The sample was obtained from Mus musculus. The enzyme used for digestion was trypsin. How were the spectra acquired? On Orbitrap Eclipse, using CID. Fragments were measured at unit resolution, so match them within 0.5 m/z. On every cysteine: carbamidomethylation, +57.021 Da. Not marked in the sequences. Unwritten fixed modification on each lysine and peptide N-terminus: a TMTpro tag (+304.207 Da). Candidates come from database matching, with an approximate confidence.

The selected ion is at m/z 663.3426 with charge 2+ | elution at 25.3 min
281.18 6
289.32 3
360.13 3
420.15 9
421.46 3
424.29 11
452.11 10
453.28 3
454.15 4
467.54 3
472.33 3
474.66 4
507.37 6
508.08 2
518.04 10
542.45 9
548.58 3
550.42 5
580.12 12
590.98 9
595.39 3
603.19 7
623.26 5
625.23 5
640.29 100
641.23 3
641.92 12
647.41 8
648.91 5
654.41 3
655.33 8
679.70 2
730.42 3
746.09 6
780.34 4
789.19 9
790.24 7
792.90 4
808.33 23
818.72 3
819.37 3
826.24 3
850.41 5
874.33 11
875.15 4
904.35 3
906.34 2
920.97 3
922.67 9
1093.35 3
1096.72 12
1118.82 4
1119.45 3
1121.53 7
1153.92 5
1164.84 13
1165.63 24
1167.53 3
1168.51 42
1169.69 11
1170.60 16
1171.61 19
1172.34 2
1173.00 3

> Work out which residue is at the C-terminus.
Arginine [R].

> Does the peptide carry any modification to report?
Yes, the peptide bears formylation on S6.

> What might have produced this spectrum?
FQVENS(+27.99)NR (high)

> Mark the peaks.
m/z 424.29: a1
m/z 452.11: b1
m/z 453.28: b1 13C
m/z 518.04: y4
m/z 580.12: b2
m/z 647.41: y5
m/z 746.09: y6
m/z 780.34: a4
m/z 808.33: b4
m/z 874.33: y7
m/z 875.15: y7 13C
m/z 904.35: b5-H2O

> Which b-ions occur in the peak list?
b1, b2 and b4.